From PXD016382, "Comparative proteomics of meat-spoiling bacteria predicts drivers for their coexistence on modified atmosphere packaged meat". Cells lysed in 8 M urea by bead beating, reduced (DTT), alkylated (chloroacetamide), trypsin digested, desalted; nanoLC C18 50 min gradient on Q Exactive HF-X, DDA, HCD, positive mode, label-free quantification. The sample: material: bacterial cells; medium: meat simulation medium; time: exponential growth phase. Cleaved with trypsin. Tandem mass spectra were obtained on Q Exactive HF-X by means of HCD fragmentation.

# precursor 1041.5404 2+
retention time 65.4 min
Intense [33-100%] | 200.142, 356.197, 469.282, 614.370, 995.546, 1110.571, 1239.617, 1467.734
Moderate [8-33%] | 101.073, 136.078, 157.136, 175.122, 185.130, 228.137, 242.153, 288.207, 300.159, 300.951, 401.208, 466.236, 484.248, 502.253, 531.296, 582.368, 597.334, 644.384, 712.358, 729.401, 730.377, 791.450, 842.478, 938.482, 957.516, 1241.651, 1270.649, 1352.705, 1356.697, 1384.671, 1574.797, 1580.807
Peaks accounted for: 157.14 (a2+); 175.12 (y1+); 185.13 (b2+); 200.14 (internal LN-CO); 228.14 (internal LN); 288.21 (y2+); 300.16 (b3+); 401.21 (b4+); 484.25 (b5-H2O+); 502.25 (b5+); 531.30 (y4+); 597.33 (b6-H2O+); 644.38 (y5+); 712.36 (b7-H2O+); 730.38 (b7+); 791.45 (y6+); 995.55 (y8+); 1110.57 (y9+); 1239.62 (y10+); 1352.71 (y11+); 1467.73 (y12+); 1580.81 (y13+)
Peptide call: ALDTTLDIEDGFFLNELR [confident]
Mods: none
Monoisotopic mass: 2081.0317 Da
Backbone bonds with an ion: 14 of 17
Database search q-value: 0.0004
Measured neutral mass: 2081.066 Da
Residues whose order the peaks leave open: A1-L2, G11-F12, N15-E16